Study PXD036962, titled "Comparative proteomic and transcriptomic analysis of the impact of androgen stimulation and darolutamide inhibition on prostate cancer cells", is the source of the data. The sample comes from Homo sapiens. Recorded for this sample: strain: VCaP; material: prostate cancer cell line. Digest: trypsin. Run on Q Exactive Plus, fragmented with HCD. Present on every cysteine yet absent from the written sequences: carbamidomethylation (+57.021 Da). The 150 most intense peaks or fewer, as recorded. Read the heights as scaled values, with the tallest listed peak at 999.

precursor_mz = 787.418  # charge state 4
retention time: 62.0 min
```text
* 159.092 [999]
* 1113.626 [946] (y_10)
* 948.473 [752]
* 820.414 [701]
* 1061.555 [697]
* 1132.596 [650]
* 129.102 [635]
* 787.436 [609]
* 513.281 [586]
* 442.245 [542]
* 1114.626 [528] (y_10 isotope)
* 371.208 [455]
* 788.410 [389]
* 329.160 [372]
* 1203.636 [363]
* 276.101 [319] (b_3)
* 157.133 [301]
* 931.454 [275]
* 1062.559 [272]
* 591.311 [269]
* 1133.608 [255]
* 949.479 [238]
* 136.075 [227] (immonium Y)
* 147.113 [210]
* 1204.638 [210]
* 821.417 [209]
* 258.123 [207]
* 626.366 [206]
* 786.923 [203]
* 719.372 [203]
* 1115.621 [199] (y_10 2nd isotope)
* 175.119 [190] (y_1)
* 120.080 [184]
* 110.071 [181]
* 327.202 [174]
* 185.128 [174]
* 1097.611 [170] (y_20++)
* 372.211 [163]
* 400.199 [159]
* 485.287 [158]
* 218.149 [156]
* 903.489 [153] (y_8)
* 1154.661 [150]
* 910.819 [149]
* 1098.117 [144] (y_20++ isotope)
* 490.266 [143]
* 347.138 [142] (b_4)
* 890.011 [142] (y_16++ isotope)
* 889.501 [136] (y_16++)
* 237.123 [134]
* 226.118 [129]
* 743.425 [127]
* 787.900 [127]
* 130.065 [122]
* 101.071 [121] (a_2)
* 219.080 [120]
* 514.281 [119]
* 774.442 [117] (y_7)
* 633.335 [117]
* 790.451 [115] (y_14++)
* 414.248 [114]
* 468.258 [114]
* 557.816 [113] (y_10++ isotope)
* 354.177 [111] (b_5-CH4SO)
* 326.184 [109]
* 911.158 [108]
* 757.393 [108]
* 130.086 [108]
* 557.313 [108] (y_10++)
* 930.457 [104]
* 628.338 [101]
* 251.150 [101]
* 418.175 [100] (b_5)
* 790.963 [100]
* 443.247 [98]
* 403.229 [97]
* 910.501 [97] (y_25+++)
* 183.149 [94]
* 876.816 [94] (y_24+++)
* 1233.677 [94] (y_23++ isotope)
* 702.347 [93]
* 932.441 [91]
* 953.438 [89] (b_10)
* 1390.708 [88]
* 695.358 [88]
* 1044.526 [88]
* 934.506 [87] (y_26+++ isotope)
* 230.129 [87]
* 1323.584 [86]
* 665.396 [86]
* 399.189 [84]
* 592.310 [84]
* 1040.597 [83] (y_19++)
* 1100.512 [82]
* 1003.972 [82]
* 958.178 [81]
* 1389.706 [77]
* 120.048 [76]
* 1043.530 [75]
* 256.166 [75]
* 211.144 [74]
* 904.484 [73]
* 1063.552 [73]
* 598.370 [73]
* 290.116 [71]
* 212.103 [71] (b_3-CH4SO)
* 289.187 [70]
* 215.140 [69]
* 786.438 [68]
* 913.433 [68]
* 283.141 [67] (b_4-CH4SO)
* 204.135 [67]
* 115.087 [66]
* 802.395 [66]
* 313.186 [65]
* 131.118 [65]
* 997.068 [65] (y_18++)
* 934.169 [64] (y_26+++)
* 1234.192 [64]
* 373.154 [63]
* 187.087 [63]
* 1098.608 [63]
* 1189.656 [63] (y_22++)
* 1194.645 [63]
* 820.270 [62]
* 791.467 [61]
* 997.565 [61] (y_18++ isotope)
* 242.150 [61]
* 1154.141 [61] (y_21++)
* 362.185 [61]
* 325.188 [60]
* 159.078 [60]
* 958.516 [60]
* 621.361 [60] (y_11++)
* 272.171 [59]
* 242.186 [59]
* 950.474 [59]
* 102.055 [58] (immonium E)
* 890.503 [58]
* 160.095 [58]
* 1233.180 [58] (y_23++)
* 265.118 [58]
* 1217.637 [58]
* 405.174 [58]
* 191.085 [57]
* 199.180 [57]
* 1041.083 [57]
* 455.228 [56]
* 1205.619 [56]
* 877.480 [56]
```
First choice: GAM(ox)AATYSALNSSKPTPQLKPIESSILAQR (0.90)
Mods: oxidation on M3
Chemical formula: C136H228N38O45S
Monoisotopic mass: 3145.6441 Da
Intensity explained: 22%
Bond coverage: 17 of 29
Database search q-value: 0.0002
Organism: Homo sapiens
Precursor neutral mass: 3145.643 Da